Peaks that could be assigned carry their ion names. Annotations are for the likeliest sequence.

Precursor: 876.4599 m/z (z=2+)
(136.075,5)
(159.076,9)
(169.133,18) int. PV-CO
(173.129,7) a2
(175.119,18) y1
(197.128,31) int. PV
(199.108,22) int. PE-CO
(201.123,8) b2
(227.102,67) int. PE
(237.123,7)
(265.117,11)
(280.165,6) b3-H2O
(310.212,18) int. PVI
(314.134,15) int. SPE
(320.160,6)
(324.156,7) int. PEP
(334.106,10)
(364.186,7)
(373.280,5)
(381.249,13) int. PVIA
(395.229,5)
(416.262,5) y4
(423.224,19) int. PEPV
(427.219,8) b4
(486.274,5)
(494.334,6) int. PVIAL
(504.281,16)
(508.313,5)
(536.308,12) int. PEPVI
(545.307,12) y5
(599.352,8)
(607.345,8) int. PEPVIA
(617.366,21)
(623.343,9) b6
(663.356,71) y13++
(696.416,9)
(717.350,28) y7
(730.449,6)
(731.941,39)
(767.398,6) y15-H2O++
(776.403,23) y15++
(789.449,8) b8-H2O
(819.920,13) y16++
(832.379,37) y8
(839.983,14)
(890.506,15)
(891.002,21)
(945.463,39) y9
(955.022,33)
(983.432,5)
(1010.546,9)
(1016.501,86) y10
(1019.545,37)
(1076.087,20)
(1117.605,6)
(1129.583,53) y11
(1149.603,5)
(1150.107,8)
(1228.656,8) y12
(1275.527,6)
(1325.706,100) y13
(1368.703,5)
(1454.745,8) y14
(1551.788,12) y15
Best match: ISPEPVIALDGDEAGLR - 0.99
Chemical formula: C76H126N20O27 | Calculated monoisotopic mass: 1750.9101 Da | Mass error: -2.8 ppm | Bond coverage: 13 of 16 | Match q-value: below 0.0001 | Protein match: DNA primase (dnaG, A1B9E5) | Measured neutral mass: 1750.905 Da | Order not fixed by the main ion series: G11-D12, A14-L16

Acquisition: The material is from Paracoccus denitrificans SD1. Cleavage enzyme: trypsin. The instrument in this experiment was Orbitrap Exploris 480; ions were fragmented by HCD.